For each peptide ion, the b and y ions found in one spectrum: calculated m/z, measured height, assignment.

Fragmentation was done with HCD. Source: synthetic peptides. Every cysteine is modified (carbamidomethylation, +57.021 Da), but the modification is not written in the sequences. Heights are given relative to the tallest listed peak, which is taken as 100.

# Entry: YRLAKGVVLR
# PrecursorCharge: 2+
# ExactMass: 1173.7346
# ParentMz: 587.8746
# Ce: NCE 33
175.119 : 100 (y1)
288.203 : 7 (y2)
320.172 : 23 (b2)
336.232 : 2 (y6++)
371.750 : 1 (y7++)
387.271 : 4 (y3)
394.742 : 4 (b7++)
428.292 : 8 (y8++)
433.256 : 2 (b3)
444.277 : 6 (b8++)
500.819 : 4 (b9++)
504.293 : 4 (b4)
506.343 : 8 (y9++)
543.361 : 25 (y5)
632.388 : 6 (b5)
671.456 : 16 (y6)
689.409 : 2 (b6)
742.493 : 26 (y7)
788.478 : 10 (b7)
855.577 : 50 (y8)
887.546 : 13 (b8)
1000.630 : 23 (b9)
END

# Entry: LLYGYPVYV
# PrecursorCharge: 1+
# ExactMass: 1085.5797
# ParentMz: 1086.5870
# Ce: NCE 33
227.175 : 20 (b2)
281.150 : 100 (y2)
447.260 : 38 (b4)
477.271 : 71 (y4)
610.324 : 15 (b5)
END

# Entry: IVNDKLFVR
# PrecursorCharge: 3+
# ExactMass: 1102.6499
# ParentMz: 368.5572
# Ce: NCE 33
175.119 : 29 (y1)
213.160 : 6 (b2)
267.674 : 1 (y4++)
274.187 : 14 (y2)
327.203 : 1 (b3)
331.721 : 13 (y5++)
389.235 : 16 (y6++)
421.256 : 79 (y3)
446.256 : 36 (y7++)
495.790 : 15 (y8++)
534.340 : 100 (y4)
570.325 : 4 (b5)
662.435 : 45 (y5)
777.462 : 41 (y6)
891.505 : 18 (y7)
END

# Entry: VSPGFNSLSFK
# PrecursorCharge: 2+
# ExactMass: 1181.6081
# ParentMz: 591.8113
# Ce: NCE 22
147.113 : 1 (y1)
187.108 : 5 (b2)
294.181 : 1 (y2)
341.182 : 1 (b4)
381.213 : 1 (y3)
488.250 : 1 (b5)
494.297 : 1 (y4)
498.761 : 100 (y9++)
542.277 : 7 (y10++)
581.329 : 1 (y5)
602.293 : 1 (b6)
695.372 : 1 (y6)
802.409 : 1 (b8)
842.441 : 1 (y7)
899.462 : 1 (y8)
996.515 : 7 (y9)
1083.547 : 1 (y10)
END